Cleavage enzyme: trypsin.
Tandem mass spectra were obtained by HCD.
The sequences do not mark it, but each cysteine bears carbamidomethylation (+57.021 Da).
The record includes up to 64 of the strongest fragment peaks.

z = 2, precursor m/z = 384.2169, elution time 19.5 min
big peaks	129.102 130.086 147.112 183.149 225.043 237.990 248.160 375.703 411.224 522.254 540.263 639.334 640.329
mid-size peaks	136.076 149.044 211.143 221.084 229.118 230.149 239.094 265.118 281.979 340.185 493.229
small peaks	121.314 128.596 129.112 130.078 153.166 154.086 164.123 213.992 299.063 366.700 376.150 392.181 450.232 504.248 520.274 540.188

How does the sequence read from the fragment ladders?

The precursor at m/z 384.2169, charge 2+, has a neutral mass of 766.419 Da.

The y series goes from the C-terminus, and its starting value is water plus a proton (19.018):
y1 147.112: +128.094 = K
y2 248.160: +101.048 = T
y3 411.224: +163.064 = Y
y4 540.263: +129.039 = E
y5 639.334: +99.071 = V
Remaining mass between the last y ion and MH+: 128.09 = K

Result: KVEYTK, 766.423 Da (calculated).

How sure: 99%
Ions assigned:
- 147.112: y1
- 248.160: y2
- 411.224: y3
- 540.263: y4
- 639.334: y5
- 520.274: b4
- 129.102: y1-18
- 130.086: y1-17
- 230.149: y2-18
- 522.254: y4-18
- 211.143: b2-17
- 340.185: b3-17
- 375.703: precursor-17(2+)
- 229.118: int(VE)
- 265.118: int(YT)
- 392.181: int(VEY)
- 493.229: int(VEYT)
- 136.076: Imm-Y